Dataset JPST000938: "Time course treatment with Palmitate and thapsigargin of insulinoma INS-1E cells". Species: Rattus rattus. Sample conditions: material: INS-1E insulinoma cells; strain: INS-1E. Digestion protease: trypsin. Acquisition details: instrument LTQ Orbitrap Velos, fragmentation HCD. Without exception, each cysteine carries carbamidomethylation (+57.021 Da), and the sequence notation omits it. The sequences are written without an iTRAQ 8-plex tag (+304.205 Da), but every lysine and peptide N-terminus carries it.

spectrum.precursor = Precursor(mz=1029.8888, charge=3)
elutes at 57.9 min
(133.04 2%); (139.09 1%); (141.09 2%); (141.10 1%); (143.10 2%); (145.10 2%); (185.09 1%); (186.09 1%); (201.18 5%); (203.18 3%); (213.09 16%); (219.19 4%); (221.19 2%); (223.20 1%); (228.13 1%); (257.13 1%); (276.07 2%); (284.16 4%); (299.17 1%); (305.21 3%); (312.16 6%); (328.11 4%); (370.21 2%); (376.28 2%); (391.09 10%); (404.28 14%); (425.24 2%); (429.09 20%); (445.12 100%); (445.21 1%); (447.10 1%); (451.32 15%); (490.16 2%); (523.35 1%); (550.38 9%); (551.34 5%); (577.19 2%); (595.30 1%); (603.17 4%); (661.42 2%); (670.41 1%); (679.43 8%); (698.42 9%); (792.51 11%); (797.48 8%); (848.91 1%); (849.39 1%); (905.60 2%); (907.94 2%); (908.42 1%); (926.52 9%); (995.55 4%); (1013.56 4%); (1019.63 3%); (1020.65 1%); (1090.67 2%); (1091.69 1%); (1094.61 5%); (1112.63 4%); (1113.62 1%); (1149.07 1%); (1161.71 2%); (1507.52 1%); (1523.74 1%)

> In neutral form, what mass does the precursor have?
3086.645 Da. Working: subtract the proton mass 1.00728 from the m/z, then multiply by 3.

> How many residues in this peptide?
Residue count: 22.

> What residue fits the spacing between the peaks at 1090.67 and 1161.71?
Gap 71.04: alanine (A), residue mass 71.04.

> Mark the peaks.
| m/z | ion |
|---|---|
| 133.04 | C(cam) immonium |
| 257.13 | internal-AAN |
| 299.17 | internal-ANI |
| 305.21 | intact tag |
| 312.16 | internal-PDV |
| 328.11 | internal-DDP |
| 370.21 | internal-IAAN |
| 376.28 | a1+ |
| 391.09 | internal-CDD |
| 404.28 | b1+ |
| 425.24 | internal-PDVI |
| 451.32 | y1+ |
| 490.16 | internal-VCDD |
| 523.35 | a2+ |
| 550.38 | y2+ |
| 551.34 | b2+ |
| 661.42 | y3-H2O+ |
| 670.41 | a3+ |
| 679.43 | y3+ |
| 698.42 | b3+ |
| 792.51 | y4+ |
| 797.48 | b4+ |
| 905.60 | y5+ |
| 926.52 | b5+ |
| 995.55 | b6-H2O+ |
| 1013.56 | b6+ |
| 1019.63 | y6+ |
| 1020.65 | y6+ isotope |
| 1090.67 | y7+ |
| 1094.61 | b7-H2O+ |
| 1112.63 | b7+ |
| 1161.71 | y8+ |

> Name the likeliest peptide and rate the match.
VFFVESVCDDPDVIAANILEVK
Match probability: 0.99

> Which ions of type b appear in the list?
b1, b2, b3, b4, b5, b6 and b7.

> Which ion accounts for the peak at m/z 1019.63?
The ion observed at m/z 1019.63 is y6+. It represents the last 6 residues (NILEVK), charge 1+.

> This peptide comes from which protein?
6-phosphofructo-2-kinase/fructose-2,6-bisphosphatase 2 (Pfkfb2, Q9JJH5, Rattus norvegicus), residues 154 to 175.

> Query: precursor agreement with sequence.
Compared with the calculated m/z (1029.8893), the error amounts to -0.4 ppm.